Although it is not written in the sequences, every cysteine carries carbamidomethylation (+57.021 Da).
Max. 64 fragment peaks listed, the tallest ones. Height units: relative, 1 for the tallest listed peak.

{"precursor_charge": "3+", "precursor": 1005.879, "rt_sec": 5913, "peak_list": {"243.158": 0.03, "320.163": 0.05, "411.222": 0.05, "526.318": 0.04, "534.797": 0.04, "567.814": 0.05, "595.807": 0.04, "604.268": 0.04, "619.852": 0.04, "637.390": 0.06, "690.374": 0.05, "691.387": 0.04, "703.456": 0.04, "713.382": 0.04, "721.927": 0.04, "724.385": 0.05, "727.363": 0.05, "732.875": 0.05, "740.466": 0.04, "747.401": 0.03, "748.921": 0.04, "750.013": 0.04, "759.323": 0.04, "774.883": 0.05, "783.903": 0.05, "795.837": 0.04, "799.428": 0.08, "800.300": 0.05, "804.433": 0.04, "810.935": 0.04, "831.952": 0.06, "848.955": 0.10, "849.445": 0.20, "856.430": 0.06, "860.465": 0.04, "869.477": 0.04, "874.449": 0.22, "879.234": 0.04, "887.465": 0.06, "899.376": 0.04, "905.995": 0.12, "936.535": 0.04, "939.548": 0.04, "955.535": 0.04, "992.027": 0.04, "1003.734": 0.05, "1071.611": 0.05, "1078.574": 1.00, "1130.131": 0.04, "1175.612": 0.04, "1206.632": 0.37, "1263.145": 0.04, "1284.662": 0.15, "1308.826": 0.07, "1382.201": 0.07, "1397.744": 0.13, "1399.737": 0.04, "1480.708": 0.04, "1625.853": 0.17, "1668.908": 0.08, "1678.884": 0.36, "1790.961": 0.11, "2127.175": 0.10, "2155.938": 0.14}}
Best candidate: DKEISTSLPVVDLIDAIQPGSISYDLVK
Conf.: 90%
Elemental formula: C135H223N31O46 | Calculated mass: 3014.6063 Da | Cleavages seen: 8 of 27 | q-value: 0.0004 | Neutral mass: 3014.615 Da | Order not fixed by the main ion series: D1-L8, P9-D12, I14-D15, P19-I22, S23-K28
Identified fragments: 1078.574 -> y10; 1206.632 -> y11; 1678.884 -> b16-H2O; 874.449 -> b8; 1625.853 -> b15; 1284.662 -> b12; 1397.744 -> b13; 848.955 -> b16^2; 637.390 -> int PVVDLI; 411.222 -> int PVVD; 690.374 -> b13-H2O^2; 724.385 -> y6; 1263.145 -> b24-NH3^2; 804.433 -> b15-H2O^2; 747.401 -> b14-NH3^2

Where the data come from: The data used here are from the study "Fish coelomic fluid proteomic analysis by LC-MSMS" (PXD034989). Proteins were subjected to digestion with trypsin. Spectra were acquired on timsTOF Pro.